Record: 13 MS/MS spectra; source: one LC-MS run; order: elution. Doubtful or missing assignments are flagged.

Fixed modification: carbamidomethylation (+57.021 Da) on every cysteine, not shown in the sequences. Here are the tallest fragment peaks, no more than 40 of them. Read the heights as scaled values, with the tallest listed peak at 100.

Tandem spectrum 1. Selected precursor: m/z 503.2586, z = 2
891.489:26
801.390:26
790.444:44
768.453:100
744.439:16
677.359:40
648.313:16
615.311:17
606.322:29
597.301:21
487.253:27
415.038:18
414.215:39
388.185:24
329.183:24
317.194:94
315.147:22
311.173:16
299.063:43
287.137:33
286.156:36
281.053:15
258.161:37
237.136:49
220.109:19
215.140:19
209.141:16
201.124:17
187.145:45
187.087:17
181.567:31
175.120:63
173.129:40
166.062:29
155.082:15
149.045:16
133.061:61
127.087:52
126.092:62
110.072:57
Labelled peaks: 201.12 -> y2-H2O; 126.09 -> K(ac)-NH3 immonium
Rank 1: NQK[+42.0106]K[+42.0106]GM[+15.9949]SI
Probability correct: 0.40

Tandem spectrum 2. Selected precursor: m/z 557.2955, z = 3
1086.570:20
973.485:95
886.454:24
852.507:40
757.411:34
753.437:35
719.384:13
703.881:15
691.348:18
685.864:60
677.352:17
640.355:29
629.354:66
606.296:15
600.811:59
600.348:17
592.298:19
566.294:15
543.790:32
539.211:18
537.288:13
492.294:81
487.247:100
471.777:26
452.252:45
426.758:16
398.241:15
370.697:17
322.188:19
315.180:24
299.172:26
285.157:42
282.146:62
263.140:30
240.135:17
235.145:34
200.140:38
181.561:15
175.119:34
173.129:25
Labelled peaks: 175.12 -> y1; 322.19 -> y2; 492.29 -> y4; 629.35 -> y5; 315.18 -> y5++; 757.41 -> y6; 886.45 -> y7; 973.49 -> y8; 487.25 -> y8++; 1086.57 -> y9; 543.79 -> y9++; 600.81 -> y10++; 685.86 -> y11++; 370.70 -> y6-NH3++; 592.30 -> y10-NH3++; 677.35 -> y11-NH3++; 282.15 -> b2-H2O; 452.25 -> b3-H2O; 566.29 -> b4-H2O; 285.16 -> int K[+42.0106]N; 398.24 -> int K[+42.0106]NI
Rank 1: EK[+42.0106]K[+42.0106]NISEQHGIFR
Probability correct: 0.90

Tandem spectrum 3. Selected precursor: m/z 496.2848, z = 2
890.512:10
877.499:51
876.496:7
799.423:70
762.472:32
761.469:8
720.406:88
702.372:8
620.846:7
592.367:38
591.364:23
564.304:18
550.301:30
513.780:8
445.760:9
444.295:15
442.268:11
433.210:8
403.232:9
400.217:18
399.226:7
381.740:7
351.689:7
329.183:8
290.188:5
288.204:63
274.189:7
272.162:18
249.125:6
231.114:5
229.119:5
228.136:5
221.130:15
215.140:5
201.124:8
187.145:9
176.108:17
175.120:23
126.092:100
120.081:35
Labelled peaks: 175.12 -> y1; 288.20 -> y2; 403.23 -> y3; 550.30 -> y4; 720.41 -> y5; 890.51 -> y6; 445.76 -> y6++; 272.16 -> b2; 442.27 -> b3; 201.12 -> int DL-CO; 229.12 -> int DL; 433.21 -> int K[+42.0106]FD; 120.08 -> F immonium; 126.09 -> K(ac)-NH3 immonium
Rank 1: TK[+42.0106]K[+42.0106]FDLR
Probability correct: 0.90

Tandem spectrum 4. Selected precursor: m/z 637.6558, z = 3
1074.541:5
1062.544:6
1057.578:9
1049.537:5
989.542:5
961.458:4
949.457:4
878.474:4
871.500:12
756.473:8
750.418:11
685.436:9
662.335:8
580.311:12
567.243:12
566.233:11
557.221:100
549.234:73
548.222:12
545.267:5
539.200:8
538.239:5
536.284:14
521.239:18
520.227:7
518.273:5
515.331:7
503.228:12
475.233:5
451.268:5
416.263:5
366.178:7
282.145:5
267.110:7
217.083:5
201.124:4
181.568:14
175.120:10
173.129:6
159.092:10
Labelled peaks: 175.12 -> y1; 451.27 -> y3; 580.31 -> y4; 750.42 -> y5; 878.47 -> y6; 1049.54 -> y8; 282.15 -> y4-NH3++
Rank 1: MFQK[+42.0106]GEVGNQK[+42.0106]EYIR
Probability correct: 0.35

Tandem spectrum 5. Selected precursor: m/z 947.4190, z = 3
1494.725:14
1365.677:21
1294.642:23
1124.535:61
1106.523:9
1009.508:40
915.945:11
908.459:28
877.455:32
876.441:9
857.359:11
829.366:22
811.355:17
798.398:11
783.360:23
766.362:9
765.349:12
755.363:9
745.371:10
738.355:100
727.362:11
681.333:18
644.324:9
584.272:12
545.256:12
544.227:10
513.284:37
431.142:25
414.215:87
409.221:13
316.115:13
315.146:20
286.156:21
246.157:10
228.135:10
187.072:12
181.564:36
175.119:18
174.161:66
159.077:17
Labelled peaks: 175.12 -> y1; 246.16 -> y2; 409.22 -> y3; 681.33 -> y6; 738.36 -> y7; 908.46 -> y8; 1009.51 -> y9; 1124.54 -> y10; 1294.64 -> y11; 1365.68 -> y12; 1494.73 -> y13; 187.07 -> b2; 316.12 -> b3; 431.14 -> b4; 544.23 -> b5; 1106.52 -> y10-H2O; 159.08 -> a2; 228.14 -> int K[+42.0106]G
Rank 1: DAEDLGDVEEDSAEAK[+42.0106]DTK[+42.0106]GGSQYAR
Probability correct: 0.90

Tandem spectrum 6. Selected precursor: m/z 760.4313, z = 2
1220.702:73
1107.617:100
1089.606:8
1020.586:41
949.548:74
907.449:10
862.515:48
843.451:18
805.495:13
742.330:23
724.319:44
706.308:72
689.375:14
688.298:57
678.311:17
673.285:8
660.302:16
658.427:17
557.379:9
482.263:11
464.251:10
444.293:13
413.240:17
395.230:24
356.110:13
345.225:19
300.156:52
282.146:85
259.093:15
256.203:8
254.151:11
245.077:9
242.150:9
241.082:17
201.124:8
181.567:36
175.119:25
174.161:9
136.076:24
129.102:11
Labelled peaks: 175.12 -> y1; 345.23 -> y2; 444.29 -> y3; 557.38 -> y4; 658.43 -> y5; 805.50 -> y6; 862.52 -> y7; 949.55 -> y8; 1020.59 -> y9; 1107.62 -> y10; 1220.70 -> y11; 300.16 -> b2; 413.24 -> b3; 1089.61 -> y10-H2O; 282.15 -> b2-H2O; 395.23 -> b3-H2O; 482.26 -> b4-H2O; 201.12 -> int LS
Rank 1: EK[+42.0106]LSASGFTLVK[+42.0106]R
Probability correct: 0.90

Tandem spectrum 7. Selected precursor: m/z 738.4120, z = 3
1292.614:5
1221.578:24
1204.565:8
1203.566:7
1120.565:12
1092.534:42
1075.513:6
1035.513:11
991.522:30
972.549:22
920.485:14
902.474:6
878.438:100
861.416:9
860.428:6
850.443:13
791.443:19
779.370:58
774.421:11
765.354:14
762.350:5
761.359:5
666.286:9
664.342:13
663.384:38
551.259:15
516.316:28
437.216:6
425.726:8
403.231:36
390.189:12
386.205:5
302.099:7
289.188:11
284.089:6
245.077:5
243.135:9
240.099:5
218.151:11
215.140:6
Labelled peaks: 972.55 -> y8
Rank 1: AGNIISSDK[+42.0106]TIVPTSIQTK[+42.0106]R
Probability correct: 0.25

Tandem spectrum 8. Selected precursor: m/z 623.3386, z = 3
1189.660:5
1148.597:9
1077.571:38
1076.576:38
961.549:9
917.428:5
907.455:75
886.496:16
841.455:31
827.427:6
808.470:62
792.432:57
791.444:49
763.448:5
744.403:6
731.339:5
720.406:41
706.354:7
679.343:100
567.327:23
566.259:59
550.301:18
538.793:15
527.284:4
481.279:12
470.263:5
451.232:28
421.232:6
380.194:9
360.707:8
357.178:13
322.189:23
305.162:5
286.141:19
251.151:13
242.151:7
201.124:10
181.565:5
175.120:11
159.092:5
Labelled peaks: no ion series assigned
Rank 1: unassigned

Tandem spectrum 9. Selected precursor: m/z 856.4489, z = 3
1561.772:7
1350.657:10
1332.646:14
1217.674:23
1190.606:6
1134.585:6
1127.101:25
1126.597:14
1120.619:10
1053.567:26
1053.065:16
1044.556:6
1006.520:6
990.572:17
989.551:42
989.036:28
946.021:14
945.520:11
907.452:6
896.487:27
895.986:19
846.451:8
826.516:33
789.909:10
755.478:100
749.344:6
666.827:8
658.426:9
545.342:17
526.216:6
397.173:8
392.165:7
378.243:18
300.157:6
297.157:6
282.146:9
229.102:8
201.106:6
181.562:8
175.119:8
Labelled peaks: 175.12 -> y1; 545.34 -> y4; 658.43 -> y5; 755.48 -> y6; 378.24 -> y6++; 826.52 -> y7; 1120.62 -> y9; 1217.67 -> y10; 300.16 -> b2; 907.45 -> b7; 1006.52 -> b8; 1134.59 -> b9; 1350.66 -> b11; 282.15 -> b2-H2O; 397.17 -> b3-H2O; 526.22 -> b4-H2O; 1332.65 -> b11-H2O; 666.83 -> b11-H2O++; 201.11 -> int PM-CO; 229.10 -> int PM; 392.17 -> int PMY
Rank 1: EK[+42.0106]DELLHVQDTPMYAPISLK[+42.0106]R
Probability correct: 0.90

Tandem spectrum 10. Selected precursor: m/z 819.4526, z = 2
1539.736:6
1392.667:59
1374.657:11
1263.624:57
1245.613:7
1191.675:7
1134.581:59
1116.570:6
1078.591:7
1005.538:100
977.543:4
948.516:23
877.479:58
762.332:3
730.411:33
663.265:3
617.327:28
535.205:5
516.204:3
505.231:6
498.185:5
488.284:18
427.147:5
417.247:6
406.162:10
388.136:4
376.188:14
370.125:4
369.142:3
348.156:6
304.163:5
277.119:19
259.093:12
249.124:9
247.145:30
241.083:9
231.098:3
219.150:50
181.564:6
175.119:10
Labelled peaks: 175.12 -> y1; 977.54 -> y7; 1078.59 -> y8; 1191.68 -> y9; 277.12 -> b2; 348.16 -> b3; 249.12 -> a2
Rank 1: FEAVLTSLDK[+42.0106]K[+42.0106]FR
Probability correct: 0.30

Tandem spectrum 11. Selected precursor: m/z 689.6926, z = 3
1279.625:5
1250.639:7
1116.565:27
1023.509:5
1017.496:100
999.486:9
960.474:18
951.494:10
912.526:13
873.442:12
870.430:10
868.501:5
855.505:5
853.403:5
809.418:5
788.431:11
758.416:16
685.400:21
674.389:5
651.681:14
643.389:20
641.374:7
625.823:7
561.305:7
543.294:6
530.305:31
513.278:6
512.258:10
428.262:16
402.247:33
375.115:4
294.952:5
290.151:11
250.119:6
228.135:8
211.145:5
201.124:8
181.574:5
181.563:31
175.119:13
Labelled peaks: 175.12 -> y1; 402.25 -> y3; 530.31 -> y4; 643.39 -> y5; 758.42 -> y6; 873.44 -> y7; 960.47 -> y8; 1017.50 -> y9; 1116.57 -> y10; 1279.63 -> y11; 290.15 -> b3; 561.31 -> b6; 674.39 -> b7; 788.43 -> b8; 951.49 -> b9; 513.28 -> y4-NH3; 999.49 -> y9-H2O; 543.29 -> b6-H2O; 201.12 -> int SL; 228.14 -> int LN; 375.12 -> int GSDD
Rank 1: AAFASLLNYVGSDDLQGK[+42.0106]R
Probability correct: 0.99

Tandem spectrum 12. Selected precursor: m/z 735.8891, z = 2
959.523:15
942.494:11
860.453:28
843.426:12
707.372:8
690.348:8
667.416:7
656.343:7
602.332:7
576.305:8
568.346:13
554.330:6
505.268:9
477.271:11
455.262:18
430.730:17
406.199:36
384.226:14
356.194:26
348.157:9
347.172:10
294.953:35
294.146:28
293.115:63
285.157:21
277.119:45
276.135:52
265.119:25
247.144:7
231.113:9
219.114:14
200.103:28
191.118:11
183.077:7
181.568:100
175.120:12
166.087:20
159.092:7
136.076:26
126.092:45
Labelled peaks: 166.09 -> y1; 294.15 -> y2; 293.12 -> b2; 406.20 -> b3; 505.27 -> b4; 576.31 -> b5; 690.35 -> b6; 860.45 -> b7; 430.73 -> b7++; 959.52 -> b8; 276.14 -> y2-H2O; 277.12 -> y2-NH3; 347.17 -> y3-H2O; 348.16 -> y3-NH3; 843.43 -> b7-NH3; 942.49 -> b8-NH3; 265.12 -> a2; 477.27 -> a4; 191.12 -> int FA-CO; 200.10 -> int AQ; 219.11 -> int FA; 247.14 -> int VF; 285.16 -> int NK[+42.0106]; 356.19 -> int ANK[+42.0106]; 384.23 -> int NK[+42.0106]V; 455.26 -> int VANK[+42.0106]; 126.09 -> K(ac)-NH3 immonium; 136.08 -> Y immonium
Rank 1: YELVANK[+42.0106]VFAQF
Probability correct: 0.99

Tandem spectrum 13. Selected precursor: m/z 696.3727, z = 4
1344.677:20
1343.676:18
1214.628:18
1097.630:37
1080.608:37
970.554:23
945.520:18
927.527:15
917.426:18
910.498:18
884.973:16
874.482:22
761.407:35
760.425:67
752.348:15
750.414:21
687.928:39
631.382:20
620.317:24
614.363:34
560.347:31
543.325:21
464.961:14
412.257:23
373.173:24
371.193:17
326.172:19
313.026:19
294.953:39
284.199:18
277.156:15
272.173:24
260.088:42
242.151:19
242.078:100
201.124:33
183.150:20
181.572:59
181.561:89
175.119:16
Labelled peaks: 175.12 -> y1; 272.17 -> y2; 543.33 -> y4; 614.36 -> y5; 874.48 -> y7; 945.52 -> y8; 201.12 -> a2; 371.19 -> int QEI; 412.26 -> int LK[+42.0106]Q
Rank 1: EVDLDLLK[+42.0106]QEIAEEK[+42.0106]AIM[+15.9949]ATK[+42.0106]PR
Probability correct: 0.30

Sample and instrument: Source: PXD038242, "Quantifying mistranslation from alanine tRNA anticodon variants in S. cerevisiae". Organism: Saccharomyces cerevisiae. Bead-beating lysis, reduction/alkylation, LysC digestion (or Sulfo-NHS acetylation plus trypsin for Lys variants), C18 stage-tip desalting; C18 nanoLC 95-min gradient, Orbitrap Eclipse data-dependent HCD MS/MS. Enzyme used for proteolysis: trypsin. Fragment spectra were generated by HCD and measured on Orbitrap Eclipse.